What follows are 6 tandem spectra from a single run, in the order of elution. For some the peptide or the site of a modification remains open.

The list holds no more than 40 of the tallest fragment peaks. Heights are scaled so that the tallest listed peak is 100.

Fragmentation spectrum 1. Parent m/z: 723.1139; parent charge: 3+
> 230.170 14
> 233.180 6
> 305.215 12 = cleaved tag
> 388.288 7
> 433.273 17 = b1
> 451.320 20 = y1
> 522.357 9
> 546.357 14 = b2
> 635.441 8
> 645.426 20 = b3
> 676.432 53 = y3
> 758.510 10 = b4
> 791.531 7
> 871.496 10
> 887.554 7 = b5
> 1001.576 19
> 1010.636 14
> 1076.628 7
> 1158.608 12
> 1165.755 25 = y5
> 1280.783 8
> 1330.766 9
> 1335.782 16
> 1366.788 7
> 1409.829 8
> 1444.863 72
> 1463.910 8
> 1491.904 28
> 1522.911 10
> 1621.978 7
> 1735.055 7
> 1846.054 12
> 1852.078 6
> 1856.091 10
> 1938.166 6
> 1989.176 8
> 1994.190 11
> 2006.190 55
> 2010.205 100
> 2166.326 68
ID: [TMTpro]-QLVLENGK[TMTpro]PQK[TMTpro] with an M+1 precursor
Probability correct: 90%
Bonds covered: 8 of 10
Neutral mass: 2166.320 Da (M+1 peak)

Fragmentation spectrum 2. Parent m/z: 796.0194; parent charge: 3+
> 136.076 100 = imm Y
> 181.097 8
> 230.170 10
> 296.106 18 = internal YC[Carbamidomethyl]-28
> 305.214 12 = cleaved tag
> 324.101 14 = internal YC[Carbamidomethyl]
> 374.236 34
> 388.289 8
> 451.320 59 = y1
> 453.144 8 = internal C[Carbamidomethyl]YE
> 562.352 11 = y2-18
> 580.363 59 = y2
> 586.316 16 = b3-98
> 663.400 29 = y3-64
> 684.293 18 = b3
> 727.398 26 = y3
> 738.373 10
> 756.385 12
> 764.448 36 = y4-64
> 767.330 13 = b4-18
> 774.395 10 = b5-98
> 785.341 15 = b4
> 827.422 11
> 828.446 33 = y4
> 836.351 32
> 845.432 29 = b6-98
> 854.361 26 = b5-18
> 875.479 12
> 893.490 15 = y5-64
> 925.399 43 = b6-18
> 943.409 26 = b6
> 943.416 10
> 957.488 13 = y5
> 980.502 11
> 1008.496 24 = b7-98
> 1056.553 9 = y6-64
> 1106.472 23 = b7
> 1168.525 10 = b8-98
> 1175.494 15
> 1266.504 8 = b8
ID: [TMTpro]-S[Phospho]PDTSAYC[Carbamidomethyl]YETM[Oxidation]EK[TMTpro]
Probability correct: 99%
Bonds covered: 10 of 13
Neutral mass: 2385.036 Da

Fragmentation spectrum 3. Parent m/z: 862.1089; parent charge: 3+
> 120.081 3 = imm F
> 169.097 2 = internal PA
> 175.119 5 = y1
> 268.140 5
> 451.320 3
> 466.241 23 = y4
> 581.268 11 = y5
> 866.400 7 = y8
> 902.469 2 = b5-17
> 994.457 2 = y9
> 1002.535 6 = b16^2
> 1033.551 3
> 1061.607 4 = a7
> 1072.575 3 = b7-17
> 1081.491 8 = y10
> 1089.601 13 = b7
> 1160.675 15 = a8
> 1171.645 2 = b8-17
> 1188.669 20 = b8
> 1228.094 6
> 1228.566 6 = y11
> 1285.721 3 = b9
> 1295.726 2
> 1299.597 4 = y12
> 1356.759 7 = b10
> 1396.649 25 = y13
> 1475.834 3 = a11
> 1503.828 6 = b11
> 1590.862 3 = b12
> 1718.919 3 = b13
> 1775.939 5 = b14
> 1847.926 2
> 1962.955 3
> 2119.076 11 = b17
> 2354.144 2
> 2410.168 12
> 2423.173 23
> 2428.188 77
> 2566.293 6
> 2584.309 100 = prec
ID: [TMTpro]-Q[Ammonia-loss]RPYSVAVPAFSQGLDDYGAR
Probability correct: 70%
Neutral mass: 2583.305 Da

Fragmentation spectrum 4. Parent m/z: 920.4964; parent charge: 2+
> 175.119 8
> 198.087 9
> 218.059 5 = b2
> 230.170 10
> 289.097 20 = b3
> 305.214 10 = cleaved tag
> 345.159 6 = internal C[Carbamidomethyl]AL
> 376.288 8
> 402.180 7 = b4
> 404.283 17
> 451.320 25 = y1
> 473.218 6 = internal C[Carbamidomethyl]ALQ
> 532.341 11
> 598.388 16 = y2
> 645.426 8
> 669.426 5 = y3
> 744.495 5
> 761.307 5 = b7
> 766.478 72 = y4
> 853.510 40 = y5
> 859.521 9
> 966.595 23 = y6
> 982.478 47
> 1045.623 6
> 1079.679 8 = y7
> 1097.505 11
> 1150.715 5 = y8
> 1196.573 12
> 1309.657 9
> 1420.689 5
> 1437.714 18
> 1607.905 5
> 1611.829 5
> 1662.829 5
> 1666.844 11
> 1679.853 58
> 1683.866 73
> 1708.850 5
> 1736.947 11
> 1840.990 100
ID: GC[Carbamidomethyl]ALQC[Carbamidomethyl]AILSPAFK[TMTpro]
Probability correct: 99%
Bonds covered: 11 of 13
Neutral mass: 1838.978 Da

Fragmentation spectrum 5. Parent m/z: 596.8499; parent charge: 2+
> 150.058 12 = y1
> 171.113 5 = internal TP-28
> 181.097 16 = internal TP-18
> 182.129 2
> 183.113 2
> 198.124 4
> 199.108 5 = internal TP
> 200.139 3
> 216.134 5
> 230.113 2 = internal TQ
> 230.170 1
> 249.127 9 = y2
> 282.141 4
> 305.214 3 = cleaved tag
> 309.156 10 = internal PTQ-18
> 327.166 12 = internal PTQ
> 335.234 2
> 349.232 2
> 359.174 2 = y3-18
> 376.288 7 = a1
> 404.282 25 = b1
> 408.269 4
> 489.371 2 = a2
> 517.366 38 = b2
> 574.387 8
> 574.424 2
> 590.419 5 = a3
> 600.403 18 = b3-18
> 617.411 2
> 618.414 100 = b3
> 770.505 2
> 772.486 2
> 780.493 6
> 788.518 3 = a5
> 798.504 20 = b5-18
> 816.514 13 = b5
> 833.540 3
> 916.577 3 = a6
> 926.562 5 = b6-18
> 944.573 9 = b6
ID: [TMTpro]-VLTPTQVM
Probability correct: 99%
Bonds covered: 6 of 7
Neutral mass: 1191.685 Da

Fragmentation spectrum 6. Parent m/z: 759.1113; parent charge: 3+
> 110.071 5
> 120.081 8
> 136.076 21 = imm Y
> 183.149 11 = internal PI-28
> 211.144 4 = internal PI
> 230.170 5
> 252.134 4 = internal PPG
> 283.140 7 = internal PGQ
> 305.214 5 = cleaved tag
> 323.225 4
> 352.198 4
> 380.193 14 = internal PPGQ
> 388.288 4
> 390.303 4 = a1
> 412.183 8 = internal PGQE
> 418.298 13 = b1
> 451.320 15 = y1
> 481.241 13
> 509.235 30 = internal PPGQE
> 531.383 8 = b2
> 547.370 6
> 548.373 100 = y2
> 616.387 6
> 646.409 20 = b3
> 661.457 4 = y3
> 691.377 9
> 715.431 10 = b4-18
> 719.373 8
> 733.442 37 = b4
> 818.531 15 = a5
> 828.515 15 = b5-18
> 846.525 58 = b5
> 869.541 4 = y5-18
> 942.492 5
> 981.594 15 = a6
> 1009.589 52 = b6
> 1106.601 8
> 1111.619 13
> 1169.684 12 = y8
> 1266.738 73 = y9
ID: [TMTpro]-LIN[Deamidated]SLYPPGQEPIPK[TMTpro]
Probability correct: 99%
Bonds covered: 10 of 14
Neutral mass: 2274.312 Da

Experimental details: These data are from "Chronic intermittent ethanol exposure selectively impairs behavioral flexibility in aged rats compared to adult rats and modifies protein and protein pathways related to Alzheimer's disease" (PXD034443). The sample analysed here came from Rattus norvegicus. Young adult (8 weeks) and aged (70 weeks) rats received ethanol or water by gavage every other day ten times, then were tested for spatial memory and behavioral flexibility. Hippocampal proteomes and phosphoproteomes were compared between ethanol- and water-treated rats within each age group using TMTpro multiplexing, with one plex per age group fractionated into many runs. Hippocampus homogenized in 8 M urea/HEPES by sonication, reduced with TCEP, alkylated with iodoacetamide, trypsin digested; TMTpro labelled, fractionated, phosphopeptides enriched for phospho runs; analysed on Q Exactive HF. The sample: material: hippocampus; time: young adult (8 weeks old at start); tmt mix: ethanol gavage and water gavage rats; fraction: 8. Digestion enzyme: trypsin. The instrument was Q Exactive HF.